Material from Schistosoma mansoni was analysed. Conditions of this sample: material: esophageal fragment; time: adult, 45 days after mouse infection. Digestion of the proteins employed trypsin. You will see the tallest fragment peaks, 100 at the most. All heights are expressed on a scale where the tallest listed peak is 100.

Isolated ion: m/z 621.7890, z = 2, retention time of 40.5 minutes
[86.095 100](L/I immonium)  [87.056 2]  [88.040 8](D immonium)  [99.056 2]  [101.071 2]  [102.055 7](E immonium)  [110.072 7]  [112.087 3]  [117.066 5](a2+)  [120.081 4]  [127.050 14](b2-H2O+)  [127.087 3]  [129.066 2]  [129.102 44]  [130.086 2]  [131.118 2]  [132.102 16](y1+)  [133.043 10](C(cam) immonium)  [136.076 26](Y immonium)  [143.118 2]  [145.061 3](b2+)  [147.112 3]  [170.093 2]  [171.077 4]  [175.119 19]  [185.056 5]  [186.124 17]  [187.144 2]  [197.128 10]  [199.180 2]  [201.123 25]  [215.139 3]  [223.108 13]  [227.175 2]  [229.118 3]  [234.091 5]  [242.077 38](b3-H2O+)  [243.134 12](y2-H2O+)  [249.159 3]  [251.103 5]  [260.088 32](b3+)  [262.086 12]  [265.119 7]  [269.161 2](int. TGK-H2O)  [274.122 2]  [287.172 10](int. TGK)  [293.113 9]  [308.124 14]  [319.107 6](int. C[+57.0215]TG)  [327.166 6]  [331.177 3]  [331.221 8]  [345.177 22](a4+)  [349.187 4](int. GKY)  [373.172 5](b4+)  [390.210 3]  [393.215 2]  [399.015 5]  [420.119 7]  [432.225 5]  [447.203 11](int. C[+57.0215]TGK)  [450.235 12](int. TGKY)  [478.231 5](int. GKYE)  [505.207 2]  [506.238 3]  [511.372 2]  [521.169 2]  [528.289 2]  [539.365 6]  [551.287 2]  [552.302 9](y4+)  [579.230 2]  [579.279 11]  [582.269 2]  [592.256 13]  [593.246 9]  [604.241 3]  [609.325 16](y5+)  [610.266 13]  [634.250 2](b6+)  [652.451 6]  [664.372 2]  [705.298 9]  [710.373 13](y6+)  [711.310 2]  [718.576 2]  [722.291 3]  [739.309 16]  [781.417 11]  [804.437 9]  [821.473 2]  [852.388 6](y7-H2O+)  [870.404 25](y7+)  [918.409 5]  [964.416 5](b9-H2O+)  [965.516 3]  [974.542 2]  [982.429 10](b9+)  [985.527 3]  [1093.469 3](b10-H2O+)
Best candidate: GSDIC[+57.0215]TGKYEI
ID confidence: very strong
Other contenders: -
Mods: carbamidomethylation on C5 | Calculated monoisotopic mass: 1241.5598 Da | Share of listed intensity explained: 51% | Bonds covered: 8 of 10 | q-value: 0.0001 | Observed mass: 1241.563 Da